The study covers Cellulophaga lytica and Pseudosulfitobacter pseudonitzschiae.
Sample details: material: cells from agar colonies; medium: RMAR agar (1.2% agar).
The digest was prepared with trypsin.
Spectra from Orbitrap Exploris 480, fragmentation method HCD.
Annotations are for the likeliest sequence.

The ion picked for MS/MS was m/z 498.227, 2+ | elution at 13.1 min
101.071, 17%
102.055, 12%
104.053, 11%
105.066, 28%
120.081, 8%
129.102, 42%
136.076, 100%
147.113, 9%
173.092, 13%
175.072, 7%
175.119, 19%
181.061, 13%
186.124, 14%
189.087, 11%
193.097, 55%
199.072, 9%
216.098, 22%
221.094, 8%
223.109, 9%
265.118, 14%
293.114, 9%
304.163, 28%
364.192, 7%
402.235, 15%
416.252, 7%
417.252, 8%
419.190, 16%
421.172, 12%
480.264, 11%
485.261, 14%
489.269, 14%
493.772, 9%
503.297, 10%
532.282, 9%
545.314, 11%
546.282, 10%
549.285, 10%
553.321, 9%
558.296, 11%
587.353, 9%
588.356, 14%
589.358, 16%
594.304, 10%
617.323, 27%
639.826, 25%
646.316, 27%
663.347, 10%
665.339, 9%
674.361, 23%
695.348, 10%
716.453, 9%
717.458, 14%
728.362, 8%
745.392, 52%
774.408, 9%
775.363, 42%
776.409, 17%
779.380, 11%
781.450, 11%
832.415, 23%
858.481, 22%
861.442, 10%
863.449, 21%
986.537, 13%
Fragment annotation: y1 (175.12); y2 (304.16); y3 (419.19); y4 (532.28); y5 (646.32); y6 (775.36); b2 (221.09); a2 (193.10); immonium E (102.06); immonium Y (136.08)
Assignment: GYENIDER [almost certain]
PTMs: none; Molecular formula: C41H62N12O17; Cleavages seen: 6 of 7; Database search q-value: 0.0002; Precursor neutral mass: 994.439 Da